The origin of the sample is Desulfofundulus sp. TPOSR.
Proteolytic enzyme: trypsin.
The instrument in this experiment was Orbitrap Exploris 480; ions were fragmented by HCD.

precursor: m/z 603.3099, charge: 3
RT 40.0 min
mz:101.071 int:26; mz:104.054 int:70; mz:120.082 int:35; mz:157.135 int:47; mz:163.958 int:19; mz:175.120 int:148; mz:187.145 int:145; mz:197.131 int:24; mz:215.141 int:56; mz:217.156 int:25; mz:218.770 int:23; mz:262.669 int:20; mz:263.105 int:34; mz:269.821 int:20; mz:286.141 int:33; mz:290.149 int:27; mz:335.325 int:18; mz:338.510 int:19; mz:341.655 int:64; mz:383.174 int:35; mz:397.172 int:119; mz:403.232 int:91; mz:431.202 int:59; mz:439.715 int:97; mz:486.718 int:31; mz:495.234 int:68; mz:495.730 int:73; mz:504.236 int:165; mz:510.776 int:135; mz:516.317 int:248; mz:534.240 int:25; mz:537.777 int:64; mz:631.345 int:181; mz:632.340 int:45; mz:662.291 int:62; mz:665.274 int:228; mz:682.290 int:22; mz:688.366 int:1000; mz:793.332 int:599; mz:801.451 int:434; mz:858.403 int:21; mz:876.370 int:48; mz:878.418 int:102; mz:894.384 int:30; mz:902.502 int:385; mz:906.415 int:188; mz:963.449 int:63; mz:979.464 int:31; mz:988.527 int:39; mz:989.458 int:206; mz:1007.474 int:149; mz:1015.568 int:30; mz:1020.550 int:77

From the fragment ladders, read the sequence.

With a charge of 3+, the precursor at m/z 603.3099 amounts to 1806.908 Da as a neutral molecule.

From a start of water plus a proton (19.018), the y ions read from the C-terminal end:
y1 175.120: +156.102 = R
y2 290.149: +115.029 = D
y3 403.232: +113.083 = L/I
y4 516.317: +113.085 = L/I
y5 631.345: +115.028 = D
y6 688.366: +57.021 = G
y7 801.451: +113.085 = L/I
y8 902.502: +101.051 = T
The whole peptide (MH+) lies 905.41 above the last y ion, matching a gap of unknown composition

Starting from a proton (1.007), the b series reads from the N-terminus:
b 665.274: +664.267 = a gap of unknown composition
b 793.332: +128.058 = Q
b 906.415: +113.083 = L/I
b 1007.474: +101.059 = T

Putting the steps together: <gap 664.267>QLTLGDLLDR. This is not a full sequence. Leu and Ile weigh the same, so both are written L.

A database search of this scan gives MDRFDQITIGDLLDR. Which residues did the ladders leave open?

The gap of 664.267 is MDRFD, calculated 664.264.
Whole peptide: calculated 1806.893 Da, measured 1806.908.

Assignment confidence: high
Annotation: 175.120 [y1]; 290.149 [y2]; 403.232 [y3]; 516.317 [y4]; 631.345 [y5]; 688.366 [y6]; 801.451 [y7]; 902.502 [y8]; 665.274 [b5]; 793.332 [b6]; 397.172 [b6++]; 906.415 [b7]; 1007.474 [b8]; 504.236 [b8++]; 989.458 [b8-H2O]; 495.234 [b8-H2O++]; 495.730 [b8-NH3++]; 878.418 [a7]; 187.145 [internal IT-CO]; 197.131 [internal IT-H2O]; 215.141 [internal IT]; 263.105 [internal FD]; 286.141 [internal IGD]; 101.071 [immonium Q]; 104.054 [immonium M]; 120.082 [immonium F]